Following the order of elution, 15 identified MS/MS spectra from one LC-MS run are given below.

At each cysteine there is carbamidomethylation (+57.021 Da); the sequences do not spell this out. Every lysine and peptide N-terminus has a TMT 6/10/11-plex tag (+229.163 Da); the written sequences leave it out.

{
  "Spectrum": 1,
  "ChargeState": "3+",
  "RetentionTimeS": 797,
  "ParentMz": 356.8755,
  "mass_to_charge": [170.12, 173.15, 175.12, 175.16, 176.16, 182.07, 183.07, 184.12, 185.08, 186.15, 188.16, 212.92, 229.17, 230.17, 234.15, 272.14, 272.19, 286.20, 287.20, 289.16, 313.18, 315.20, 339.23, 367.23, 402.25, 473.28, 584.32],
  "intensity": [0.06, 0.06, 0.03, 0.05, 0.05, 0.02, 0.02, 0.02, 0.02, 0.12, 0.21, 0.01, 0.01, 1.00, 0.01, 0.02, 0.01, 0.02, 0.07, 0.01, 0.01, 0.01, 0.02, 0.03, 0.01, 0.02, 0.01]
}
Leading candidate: HTQALNR (0.90)
Error: +0.7 ppm
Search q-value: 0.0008
Stretches of unproven order: T2-Q3
Peak annotations: {"230.17": "cleaved tag", "367.23": "b1", "175.12": "y1", "184.12": "b1++", "473.28": "y4", "272.14": "y2-NH3", "339.23": "a1", "584.32": "y5-NH3", "402.25": "y3", "289.16": "y2"}

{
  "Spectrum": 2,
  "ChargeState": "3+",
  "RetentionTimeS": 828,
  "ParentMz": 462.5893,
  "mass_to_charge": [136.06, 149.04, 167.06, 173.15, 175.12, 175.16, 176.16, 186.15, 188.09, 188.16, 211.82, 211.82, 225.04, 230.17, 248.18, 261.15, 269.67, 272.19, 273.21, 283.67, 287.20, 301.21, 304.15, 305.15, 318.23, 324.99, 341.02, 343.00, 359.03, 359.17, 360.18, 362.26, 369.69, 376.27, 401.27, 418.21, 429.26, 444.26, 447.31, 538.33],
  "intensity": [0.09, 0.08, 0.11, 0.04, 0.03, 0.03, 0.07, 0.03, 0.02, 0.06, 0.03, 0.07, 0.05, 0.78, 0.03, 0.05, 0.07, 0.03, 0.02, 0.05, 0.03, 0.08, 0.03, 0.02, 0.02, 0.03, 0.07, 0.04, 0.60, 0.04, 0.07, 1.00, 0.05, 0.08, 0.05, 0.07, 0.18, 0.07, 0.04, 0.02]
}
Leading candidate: AQHGDSNAK (0.90)
Error: -0.3 ppm
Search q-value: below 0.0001
Stretches of unproven order: G4-D5, S6-N7
Peak annotations: {"230.17": "cleaved tag", "429.26": "b2", "376.27": "y1", "301.21": "b1", "369.69": "b5++", "283.67": "b3++", "401.27": "a2", "447.31": "y2", "273.21": "a1", "538.33": "a3"}

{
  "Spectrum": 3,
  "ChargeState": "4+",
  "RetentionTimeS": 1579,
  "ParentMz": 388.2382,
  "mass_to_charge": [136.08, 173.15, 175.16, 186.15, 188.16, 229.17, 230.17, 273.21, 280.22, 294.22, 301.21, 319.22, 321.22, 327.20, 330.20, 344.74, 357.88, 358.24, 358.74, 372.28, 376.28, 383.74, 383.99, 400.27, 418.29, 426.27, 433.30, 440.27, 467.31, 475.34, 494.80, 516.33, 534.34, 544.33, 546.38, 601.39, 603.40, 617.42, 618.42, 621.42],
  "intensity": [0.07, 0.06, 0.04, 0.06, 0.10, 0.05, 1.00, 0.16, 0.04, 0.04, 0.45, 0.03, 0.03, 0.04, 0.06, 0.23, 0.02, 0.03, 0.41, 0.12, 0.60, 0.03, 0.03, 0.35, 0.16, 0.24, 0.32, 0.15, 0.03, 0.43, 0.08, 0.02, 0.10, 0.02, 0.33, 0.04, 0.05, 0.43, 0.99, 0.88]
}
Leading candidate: KEYHTGK (0.99)
Error: +0.3 ppm
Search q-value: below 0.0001
Stretches of unproven order: none
Peak annotations: {"230.17": "cleaved tag", "376.28": "y1", "358.74": "b2++", "433.30": "y2", "440.27": "b3++", "534.34": "y3", "136.08": "immonium Y", "294.22": "b1++", "327.20": "y4-H2O++", "383.74": "precursor-H2O++++", "383.99": "precursor-H2O++++ M+1", "516.33": "y3-H2O"}

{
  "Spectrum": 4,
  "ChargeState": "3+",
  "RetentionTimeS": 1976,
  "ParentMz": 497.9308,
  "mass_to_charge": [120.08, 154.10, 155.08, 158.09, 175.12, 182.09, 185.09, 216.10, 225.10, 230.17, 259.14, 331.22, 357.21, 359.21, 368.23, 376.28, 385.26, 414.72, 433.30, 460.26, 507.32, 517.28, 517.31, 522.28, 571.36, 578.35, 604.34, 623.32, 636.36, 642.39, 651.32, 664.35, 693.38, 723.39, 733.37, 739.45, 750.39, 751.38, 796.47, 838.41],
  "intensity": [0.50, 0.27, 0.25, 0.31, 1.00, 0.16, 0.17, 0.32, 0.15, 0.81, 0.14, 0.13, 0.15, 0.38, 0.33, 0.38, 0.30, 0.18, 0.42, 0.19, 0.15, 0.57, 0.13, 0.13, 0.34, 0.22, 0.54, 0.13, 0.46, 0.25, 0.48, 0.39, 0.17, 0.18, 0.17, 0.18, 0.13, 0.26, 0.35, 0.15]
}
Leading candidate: ETGFSHSQITR (0.99)
Error: +1.7 ppm
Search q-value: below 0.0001
Stretches of unproven order: Q8-T10
Peak annotations: {"175.12": "y1", "230.17": "cleaved tag", "517.28": "b3", "604.34": "y5", "120.08": "immonium F", "636.36": "a4", "664.35": "b4", "359.21": "b1", "216.10": "internal SQ", "158.09": "y1-NH3", "751.38": "b5", "460.26": "b2", "414.72": "y7++", "723.39": "y6-H2O", "733.37": "b5-H2O", "225.10": "internal SH", "259.14": "y2-NH3", "331.22": "a1", "517.31": "y4"}

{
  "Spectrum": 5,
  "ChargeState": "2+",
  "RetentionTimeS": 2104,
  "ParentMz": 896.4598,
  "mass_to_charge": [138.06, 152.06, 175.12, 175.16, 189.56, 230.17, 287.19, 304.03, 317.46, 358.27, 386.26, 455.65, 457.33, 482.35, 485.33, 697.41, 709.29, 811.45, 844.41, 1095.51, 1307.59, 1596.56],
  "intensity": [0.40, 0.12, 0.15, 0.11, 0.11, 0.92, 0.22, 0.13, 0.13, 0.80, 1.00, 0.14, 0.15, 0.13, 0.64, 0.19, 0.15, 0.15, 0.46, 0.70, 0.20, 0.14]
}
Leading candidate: GVVPDNHPNCVGAAR (0.99)
Error: +0.1 ppm
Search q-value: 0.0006
Stretches of unproven order: P4-D5, P8-A14
Peak annotations: {"386.26": "b2", "230.17": "cleaved tag", "358.27": "a2", "1095.51": "y10", "485.33": "b3", "844.41": "y8", "287.19": "b1", "1307.59": "y12", "697.41": "b5", "175.12": "y1", "811.45": "b6", "457.33": "a3"}

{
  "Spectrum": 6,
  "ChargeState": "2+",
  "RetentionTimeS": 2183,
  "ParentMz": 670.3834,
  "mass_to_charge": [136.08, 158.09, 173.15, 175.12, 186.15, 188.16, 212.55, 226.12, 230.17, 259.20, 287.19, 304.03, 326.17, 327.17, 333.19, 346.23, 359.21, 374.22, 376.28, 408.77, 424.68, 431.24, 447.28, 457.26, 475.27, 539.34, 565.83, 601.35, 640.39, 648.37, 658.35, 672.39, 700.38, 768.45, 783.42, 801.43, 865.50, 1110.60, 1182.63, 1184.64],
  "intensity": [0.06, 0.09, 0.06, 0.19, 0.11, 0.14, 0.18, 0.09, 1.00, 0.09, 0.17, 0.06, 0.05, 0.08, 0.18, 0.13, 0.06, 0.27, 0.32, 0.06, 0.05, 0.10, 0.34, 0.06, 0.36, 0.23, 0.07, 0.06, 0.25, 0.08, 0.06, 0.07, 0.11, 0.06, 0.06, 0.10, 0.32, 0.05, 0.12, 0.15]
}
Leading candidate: GSTPQTYK (0.99)
Error: -2.0 ppm
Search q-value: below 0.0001
Stretches of unproven order: none
Peak annotations: {"230.17": "cleaved tag", "475.27": "b3", "447.28": "a3", "865.50": "y5", "376.28": "y1", "374.22": "b2", "640.39": "y3", "539.34": "y2", "287.19": "b1", "346.23": "a2", "700.38": "b5", "801.43": "b6", "226.12": "internal PQ", "259.20": "a1", "327.17": "internal TPQ", "672.39": "a5", "136.08": "immonium Y", "457.26": "b3-H2O", "783.42": "b6-H2O", "768.45": "y4"}

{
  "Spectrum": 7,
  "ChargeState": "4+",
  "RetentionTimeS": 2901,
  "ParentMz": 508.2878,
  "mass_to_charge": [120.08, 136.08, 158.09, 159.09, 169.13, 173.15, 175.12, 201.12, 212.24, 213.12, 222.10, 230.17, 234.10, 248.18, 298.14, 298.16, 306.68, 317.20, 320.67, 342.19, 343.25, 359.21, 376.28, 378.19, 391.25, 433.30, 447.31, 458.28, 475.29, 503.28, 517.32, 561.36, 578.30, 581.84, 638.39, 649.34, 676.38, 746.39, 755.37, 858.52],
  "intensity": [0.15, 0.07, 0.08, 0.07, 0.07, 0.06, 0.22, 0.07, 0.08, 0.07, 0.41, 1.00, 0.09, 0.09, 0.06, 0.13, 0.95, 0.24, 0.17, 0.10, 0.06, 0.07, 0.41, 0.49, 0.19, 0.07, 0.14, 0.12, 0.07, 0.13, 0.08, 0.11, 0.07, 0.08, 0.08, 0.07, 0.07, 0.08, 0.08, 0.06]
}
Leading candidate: SWHDIEKDNAK (0.99)
Error: +1.0 ppm
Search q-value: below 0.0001
Stretches of unproven order: none
Peak annotations: {"230.17": "cleaved tag", "378.19": "b4++", "376.28": "y1", "317.20": "b1", "320.67": "b3++", "447.31": "y2", "503.28": "b2", "561.36": "y3", "517.32": "y5++", "755.37": "b4", "638.39": "y7++", "581.84": "y6++", "159.09": "immonium W", "475.29": "a2", "676.38": "y4"}

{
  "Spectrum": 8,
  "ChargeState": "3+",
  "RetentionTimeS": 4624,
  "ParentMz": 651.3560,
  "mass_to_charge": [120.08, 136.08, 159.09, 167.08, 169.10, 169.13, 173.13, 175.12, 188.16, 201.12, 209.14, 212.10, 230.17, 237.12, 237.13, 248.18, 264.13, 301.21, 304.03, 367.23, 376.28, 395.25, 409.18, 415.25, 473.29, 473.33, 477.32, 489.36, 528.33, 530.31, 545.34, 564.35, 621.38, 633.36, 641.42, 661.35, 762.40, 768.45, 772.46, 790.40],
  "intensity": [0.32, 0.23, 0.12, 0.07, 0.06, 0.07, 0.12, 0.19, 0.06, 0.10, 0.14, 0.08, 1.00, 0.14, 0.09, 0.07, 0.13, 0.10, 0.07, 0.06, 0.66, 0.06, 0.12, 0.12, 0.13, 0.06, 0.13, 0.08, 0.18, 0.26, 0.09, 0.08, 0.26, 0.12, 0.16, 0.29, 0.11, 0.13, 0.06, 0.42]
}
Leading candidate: ATAGMEPPSLFGSTK (0.99)
Error: -1.5 ppm
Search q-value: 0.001
Stretches of unproven order: T2-A3, P7-L10
Peak annotations: {"230.17": "cleaved tag", "376.28": "y1", "790.40": "b6", "120.08": "immonium F", "661.35": "b5", "621.38": "y4", "530.31": "b4", "473.29": "b3", "477.32": "y2", "768.45": "y5", "633.36": "a5", "173.13": "internal SL-CO", "762.40": "a6", "201.12": "internal SL", "301.21": "b1", "564.35": "y3"}

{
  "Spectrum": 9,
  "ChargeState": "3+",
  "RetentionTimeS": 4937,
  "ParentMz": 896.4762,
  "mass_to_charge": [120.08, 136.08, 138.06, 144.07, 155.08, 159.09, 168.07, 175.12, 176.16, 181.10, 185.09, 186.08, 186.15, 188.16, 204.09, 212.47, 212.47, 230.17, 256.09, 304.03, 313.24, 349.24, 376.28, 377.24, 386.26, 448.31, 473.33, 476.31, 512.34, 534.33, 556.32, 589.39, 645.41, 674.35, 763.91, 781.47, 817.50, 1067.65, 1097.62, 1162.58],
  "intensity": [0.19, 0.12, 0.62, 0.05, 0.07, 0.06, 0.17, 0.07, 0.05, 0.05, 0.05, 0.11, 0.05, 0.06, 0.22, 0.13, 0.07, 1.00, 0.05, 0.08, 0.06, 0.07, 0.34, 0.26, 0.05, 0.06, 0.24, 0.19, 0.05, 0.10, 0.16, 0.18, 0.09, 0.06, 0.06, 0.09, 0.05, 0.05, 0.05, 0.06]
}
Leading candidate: FVLLDDDDAEEEGPKPGLGGR (0.90)
Error: +7.9 ppm
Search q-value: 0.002
Stretches of unproven order: L4-D5, A9-E12, G13-K15, P16-G20
Peak annotations: {"230.17": "cleaved tag", "377.24": "b1", "476.31": "b2", "120.08": "immonium F", "589.39": "b3", "556.32": "y6", "534.33": "y9++", "175.12": "y1", "349.24": "a1", "448.31": "a2", "1162.58": "b8", "1067.65": "y9", "512.34": "internal GPK", "817.50": "b5"}

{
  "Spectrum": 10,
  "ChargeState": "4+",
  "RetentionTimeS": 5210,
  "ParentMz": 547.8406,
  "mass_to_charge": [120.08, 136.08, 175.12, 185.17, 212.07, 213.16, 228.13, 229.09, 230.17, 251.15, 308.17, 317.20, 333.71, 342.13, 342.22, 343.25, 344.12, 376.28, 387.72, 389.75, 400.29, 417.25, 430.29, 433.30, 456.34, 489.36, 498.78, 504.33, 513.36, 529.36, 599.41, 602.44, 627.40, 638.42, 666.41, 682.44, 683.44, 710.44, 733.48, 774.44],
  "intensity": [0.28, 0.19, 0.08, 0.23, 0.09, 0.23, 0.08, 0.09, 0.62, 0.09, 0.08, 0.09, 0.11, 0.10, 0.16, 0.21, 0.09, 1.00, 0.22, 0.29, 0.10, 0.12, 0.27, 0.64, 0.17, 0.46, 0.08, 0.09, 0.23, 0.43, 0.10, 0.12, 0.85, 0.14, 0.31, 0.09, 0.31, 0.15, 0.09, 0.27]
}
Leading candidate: LLGNM[Oxidation]IVIVLGHHLGK (0.99)
Error: +0.1 ppm
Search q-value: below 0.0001
Stretches of unproven order: I6-H12, H13-L14
Peak annotations: {"376.28": "y1", "627.40": "b4", "433.30": "y2", "230.17": "cleaved tag", "529.36": "y3-NH3", "683.44": "y4", "666.41": "y4-NH3", "774.44": "b5", "213.16": "internal IV", "513.36": "b3", "185.17": "internal IV-CO", "343.25": "b1", "456.34": "b2", "342.22": "y4++", "710.44": "b5-CH4SO", "333.71": "y4-NH3++", "599.41": "a4", "251.15": "internal HL", "308.17": "internal LGH"}

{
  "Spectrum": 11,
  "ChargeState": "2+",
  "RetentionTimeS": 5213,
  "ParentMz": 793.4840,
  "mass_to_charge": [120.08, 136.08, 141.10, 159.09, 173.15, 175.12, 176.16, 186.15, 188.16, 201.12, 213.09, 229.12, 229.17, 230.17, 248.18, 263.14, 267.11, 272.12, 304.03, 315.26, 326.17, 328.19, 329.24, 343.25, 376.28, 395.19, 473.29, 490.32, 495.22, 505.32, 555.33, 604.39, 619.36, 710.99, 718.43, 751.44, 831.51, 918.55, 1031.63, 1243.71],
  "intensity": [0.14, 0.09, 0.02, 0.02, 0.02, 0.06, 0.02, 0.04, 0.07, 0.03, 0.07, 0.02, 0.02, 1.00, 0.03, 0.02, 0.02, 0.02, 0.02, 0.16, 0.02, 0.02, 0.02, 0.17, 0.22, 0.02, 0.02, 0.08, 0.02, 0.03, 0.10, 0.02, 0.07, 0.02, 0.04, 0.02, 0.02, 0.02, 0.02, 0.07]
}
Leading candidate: LPDLSLVENK (0.99)
Error: +2.6 ppm
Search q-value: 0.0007
Stretches of unproven order: P2-D3
Peak annotations: {"230.17": "cleaved tag", "376.28": "y1", "343.25": "b1", "315.26": "a1", "555.33": "b3", "490.32": "y2", "619.36": "y3", "1243.71": "y9", "718.43": "y4", "326.17": "internal PDL", "473.29": "y2-NH3", "1031.63": "y7", "831.51": "y5", "918.55": "y6"}

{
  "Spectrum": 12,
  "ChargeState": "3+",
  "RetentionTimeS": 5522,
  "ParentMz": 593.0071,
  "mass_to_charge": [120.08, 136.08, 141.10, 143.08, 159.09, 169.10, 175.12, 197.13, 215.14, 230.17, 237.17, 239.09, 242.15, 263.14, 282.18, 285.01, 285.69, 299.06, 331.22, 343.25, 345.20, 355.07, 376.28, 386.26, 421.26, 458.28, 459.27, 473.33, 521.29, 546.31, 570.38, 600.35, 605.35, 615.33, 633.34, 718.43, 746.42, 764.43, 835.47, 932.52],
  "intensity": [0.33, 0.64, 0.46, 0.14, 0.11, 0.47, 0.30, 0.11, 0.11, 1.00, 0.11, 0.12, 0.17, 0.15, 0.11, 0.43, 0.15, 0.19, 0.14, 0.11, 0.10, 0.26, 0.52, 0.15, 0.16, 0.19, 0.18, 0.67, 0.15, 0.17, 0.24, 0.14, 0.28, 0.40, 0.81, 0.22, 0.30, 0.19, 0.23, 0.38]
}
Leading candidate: TQSSLVPALTEFVR (0.99)
Error: +0.6 ppm
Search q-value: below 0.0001
Stretches of unproven order: L9-E11, F12-V13
Peak annotations: {"230.17": "cleaved tag", "633.34": "b4", "615.33": "b4-H2O", "932.52": "y8", "120.08": "immonium F", "746.42": "b5", "175.12": "y1", "605.35": "a4", "835.47": "y7", "718.43": "a5", "764.43": "y6", "459.27": "b2", "546.31": "b3", "421.26": "y3", "331.22": "b1", "282.18": "internal PAL"}

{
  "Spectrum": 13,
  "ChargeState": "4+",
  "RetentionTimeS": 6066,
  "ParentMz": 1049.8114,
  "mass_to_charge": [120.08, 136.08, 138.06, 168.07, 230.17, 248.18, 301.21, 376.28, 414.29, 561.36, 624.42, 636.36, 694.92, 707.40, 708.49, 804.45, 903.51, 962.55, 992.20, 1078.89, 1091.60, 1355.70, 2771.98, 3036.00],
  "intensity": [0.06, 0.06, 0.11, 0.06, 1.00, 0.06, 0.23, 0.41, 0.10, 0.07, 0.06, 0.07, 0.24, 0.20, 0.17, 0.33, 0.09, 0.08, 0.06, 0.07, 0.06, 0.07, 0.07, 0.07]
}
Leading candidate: ALFQDVQKPSQDEWGKTQEAMEAALAMEK (0.90)
Error: +1.4 ppm
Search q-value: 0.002
Stretches of unproven order: Q4-D5, Q7-K8, P9-A20, A23-L25, M27-E28
Peak annotations: {"230.17": "cleaved tag", "376.28": "y1", "804.45": "b5", "694.92": "b8++", "301.21": "b1", "707.40": "y4", "414.29": "b2", "903.51": "b6", "962.55": "y7", "636.36": "y3", "1078.89": "b22+++", "561.36": "b3", "120.08": "immonium F", "1091.60": "y8", "992.20": "b20+++"}

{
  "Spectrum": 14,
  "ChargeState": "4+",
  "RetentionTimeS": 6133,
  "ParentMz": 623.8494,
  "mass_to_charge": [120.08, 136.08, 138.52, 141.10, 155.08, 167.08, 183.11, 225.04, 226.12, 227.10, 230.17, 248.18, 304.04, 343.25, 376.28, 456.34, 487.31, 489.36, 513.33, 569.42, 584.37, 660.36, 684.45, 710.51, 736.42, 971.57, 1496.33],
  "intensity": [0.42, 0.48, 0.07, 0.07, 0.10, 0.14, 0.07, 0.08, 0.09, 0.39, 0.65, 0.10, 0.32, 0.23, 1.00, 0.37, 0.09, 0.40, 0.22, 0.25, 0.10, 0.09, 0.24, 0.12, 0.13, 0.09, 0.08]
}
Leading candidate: ILIDTGEPSVPEYISCLK (0.90)
Error: +1.4 ppm
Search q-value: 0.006
Stretches of unproven order: T5-E7, P8-I14, S15-C16
Peak annotations: {"376.28": "y1", "230.17": "cleaved tag", "136.08": "immonium Y", "489.36": "y2", "227.10": "internal EP", "456.34": "b2", "569.42": "b3", "684.45": "b4", "343.25": "b1", "736.42": "y4", "971.57": "b7", "660.36": "y9-H2O++"}

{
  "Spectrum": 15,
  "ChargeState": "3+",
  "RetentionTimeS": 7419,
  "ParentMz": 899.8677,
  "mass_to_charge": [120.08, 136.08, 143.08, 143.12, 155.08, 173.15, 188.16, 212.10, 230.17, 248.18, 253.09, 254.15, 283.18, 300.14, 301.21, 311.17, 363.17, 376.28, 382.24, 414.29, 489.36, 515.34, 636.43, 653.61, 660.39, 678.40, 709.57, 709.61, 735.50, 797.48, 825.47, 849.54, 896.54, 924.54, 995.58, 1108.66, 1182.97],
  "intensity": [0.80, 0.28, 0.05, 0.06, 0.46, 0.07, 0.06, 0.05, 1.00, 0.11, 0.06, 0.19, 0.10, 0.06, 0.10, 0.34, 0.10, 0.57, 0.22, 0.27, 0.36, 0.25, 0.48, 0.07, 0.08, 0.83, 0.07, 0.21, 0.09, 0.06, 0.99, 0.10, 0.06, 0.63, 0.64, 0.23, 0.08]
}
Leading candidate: ALTYFVALPGVGVSMLNVFLK (0.99)
Error: +2.5 ppm
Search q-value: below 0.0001
Stretches of unproven order: P9-L16
Peak annotations: {"230.17": "cleaved tag", "825.47": "b5", "678.40": "b4", "120.08": "immonium F", "995.58": "b7", "924.54": "b6", "376.28": "y1", "636.43": "y3", "155.08": "internal PG", "489.36": "y2", "311.17": "internal PGVG", "136.08": "immonium Y", "414.29": "b2", "515.34": "b3", "1108.66": "b8", "254.15": "internal PGV", "849.54": "y5", "301.21": "b1", "735.50": "y4", "660.39": "b4-H2O", "896.54": "a6", "797.48": "a5"}

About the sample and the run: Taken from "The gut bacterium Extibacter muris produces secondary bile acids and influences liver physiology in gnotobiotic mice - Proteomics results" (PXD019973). Species: Mus musculus. Sample conditions: material: liver. Protease for the digest: trypsin. Acquisition was done on Q Exactive HF.